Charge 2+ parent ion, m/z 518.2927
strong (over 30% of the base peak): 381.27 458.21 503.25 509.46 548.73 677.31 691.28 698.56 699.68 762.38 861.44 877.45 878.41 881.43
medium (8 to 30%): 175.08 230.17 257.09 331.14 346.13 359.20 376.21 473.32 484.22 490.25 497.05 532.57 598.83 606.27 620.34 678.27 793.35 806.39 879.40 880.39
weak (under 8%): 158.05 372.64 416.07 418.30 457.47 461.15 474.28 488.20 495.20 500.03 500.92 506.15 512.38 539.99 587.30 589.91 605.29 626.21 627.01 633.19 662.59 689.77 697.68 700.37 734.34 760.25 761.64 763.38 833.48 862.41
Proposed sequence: [+229.1629]-EFNAAVR (98%)
Chemical formula: C43[13C]4H75N12[15N]O13
Theoretical neutral mass: 1034.5712 Da
Precursor mass error: -0.3 ppm
Explained intensity: 39%
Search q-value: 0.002
From protein: GPI-linked NAD(P)(+)--arginine ADP-ribosyltransferase 1 (Art1, Q60935)
Protein's organism: Mus musculus
Observed mass: 1034.571 Da
Order taken from the database: none
Peak assignments:
158.05: y1-NH3
175.08: y1
257.09: y2-NH3
331.14: a1
359.20: b1
488.20: b2-H2O
506.15: b2
509.46: precursor-H2O++
620.34: b3
677.31: y6
678.27: y6 13C
691.28: b4
734.34: a5
762.38: b5
763.38: b5 13C
833.48: a6
861.44: b6
862.41: b6 13C

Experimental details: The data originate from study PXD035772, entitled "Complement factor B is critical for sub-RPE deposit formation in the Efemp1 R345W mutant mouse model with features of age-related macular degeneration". The sample under study is from Mus musculus. The digestion used trypsin. Note that the data were acquired on Orbitrap Fusion Lumos with CID fragmentation. Fragment masses are of low resolution, good to about 0.5 m/z.